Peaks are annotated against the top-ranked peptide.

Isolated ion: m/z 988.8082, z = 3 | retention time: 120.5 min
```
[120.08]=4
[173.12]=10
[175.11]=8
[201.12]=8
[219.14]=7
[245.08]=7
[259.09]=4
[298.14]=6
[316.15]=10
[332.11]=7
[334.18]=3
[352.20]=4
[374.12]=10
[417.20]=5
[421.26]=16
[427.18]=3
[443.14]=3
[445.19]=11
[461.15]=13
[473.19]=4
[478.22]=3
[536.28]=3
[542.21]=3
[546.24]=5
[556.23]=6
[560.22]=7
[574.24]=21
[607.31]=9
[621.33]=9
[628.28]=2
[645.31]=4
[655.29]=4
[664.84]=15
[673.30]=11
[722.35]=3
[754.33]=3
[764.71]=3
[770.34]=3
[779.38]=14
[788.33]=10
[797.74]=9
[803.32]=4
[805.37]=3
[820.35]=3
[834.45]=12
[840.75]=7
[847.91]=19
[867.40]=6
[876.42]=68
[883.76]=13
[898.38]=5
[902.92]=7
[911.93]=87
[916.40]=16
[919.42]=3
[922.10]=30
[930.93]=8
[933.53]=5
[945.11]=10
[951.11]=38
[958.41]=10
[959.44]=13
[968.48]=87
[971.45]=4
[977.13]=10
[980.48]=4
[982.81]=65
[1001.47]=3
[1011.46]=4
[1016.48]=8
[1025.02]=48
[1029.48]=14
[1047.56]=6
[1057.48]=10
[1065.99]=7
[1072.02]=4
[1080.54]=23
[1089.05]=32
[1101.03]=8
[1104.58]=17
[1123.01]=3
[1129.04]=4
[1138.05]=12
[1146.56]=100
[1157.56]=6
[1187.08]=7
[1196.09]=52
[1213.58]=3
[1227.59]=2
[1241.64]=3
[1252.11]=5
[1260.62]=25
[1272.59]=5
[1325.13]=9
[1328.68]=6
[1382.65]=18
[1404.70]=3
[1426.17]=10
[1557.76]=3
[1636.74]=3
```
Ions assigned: imm F = 120.08, b2 = 201.12, internal DE = 245.08, internal EE = 259.09, b3-18 = 298.14, b3 = 316.15, internal SDE = 332.11, internal DEE = 374.12, y3 = 421.26, b4-18 = 427.18, b4 = 445.19, internal SDEE = 461.15, internal DEEV = 473.19, y4 = 536.28, a5 = 546.24, b5-18 = 556.23, b5 = 574.24, y11(2+) = 621.33, a6 = 645.31, b6-18 = 655.29, y12(2+) = 664.84, b6 = 673.30, y13(2+) = 722.35, y14(2+) = 779.38, b7 = 788.33, y7 = 834.45, y15(2+) = 847.91, y16-18(2+) = 867.40, y16(2+) = 876.42, y24(3+) = 883.76, b8-18 = 898.38, y17(2+) = 911.93, b8 = 916.40, y25(3+) = 922.10, b17(2+) = 930.93, y8 = 933.53, y26(3+) = 951.11, b18(2+) = 959.44, y18(2+) = 968.48, p-18(3+) = 982.81, b9-18 = 1011.46, y19(2+) = 1025.02, b9 = 1029.48, y9 = 1047.56, b20-17(2+) = 1057.48, b20(2+) = 1065.99, y20-17(2+) = 1080.54, y20(2+) = 1089.05, y10 = 1104.58, b21(2+) = 1123.01, y21-17(2+) = 1138.05, y21(2+) = 1146.56, y22-18(2+) = 1187.08, y22(2+) = 1196.09, y11 = 1241.64, y23-17(2+) = 1252.11, y23(2+) = 1260.62, b24(2+) = 1272.59, y24(2+) = 1325.13, y12 = 1328.68, y25(2+) = 1382.65, y26(2+) = 1426.17, y14 = 1557.76, b15 = 1636.74
Call: LSDEEVDQLLAGHNDSHGNVNIADFVR [high]
PTMs: none
Elemental formula: C125H194N38O46
Error: +0.6 ppm
Residues the ladder does not order: I22-A23, F25-R27

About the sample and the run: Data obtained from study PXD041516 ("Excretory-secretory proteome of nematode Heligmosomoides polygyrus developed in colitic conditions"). Biological source: Heligmosomoides polygyrus bakeri. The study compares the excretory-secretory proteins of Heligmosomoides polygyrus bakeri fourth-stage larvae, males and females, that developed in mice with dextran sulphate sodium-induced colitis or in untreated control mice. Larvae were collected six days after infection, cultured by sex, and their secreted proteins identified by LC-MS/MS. Conditions of this sample: material: excretory-secretory products; time: L4 stage (6 days post infection). Proteins were proteolysed with trypsin. Instrument of acquisition: LTQ Orbitrap Elite.